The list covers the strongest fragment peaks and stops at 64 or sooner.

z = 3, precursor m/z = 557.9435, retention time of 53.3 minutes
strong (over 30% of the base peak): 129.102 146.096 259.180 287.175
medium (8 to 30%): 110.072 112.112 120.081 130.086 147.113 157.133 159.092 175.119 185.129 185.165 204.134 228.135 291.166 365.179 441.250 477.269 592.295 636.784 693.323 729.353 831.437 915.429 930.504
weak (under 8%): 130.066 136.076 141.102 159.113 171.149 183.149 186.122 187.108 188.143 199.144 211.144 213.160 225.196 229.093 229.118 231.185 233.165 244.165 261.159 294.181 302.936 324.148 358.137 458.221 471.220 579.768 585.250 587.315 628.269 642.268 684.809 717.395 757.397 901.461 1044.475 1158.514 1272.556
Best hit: [+26.0157]-IFINNEWHDSVSGK
Assignment confidence: 0.80
Other contenders: something else (confidence 0.20)
Observed mass: 1670.809 Da
What each peak is:
  259.180 a2
  287.175 b2
  129.102 y1-H2O
  112.112 a1
  729.353 y7
  120.081 F immonium
  291.166 y3
  159.092 W immonium
  147.113 y1
  130.086 y1-NH3
  592.295 y6
  636.784 y11++
  110.072 H immonium
  204.134 y2
  915.429 y8
  693.323 y12++
  477.269 y5
  228.135 internal IN
  365.179 y7++
  229.093 internal NN
  358.137 internal NNE
  186.122 y2-H2O
  187.108 y2-NH3
  458.221 y8++
  233.165 internal FI-CO
  628.269 y11-NH3++
  1272.556 y11
  471.220 internal INNE
  579.768 y10++
  324.148 internal WH
  1044.475 y9
  261.159 internal FI
  684.809 y12-NH3++
  1158.514 y10

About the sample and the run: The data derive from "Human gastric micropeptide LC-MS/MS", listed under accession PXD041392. In terms of species, the sample is from Homo sapiens. Recorded for this sample: extract: 3-10 kDa ultrafiltration fraction. Enzyme used for proteolysis: trypsin. MS/MS on Orbitrap Fusion Lumos, fragmentation by HCD.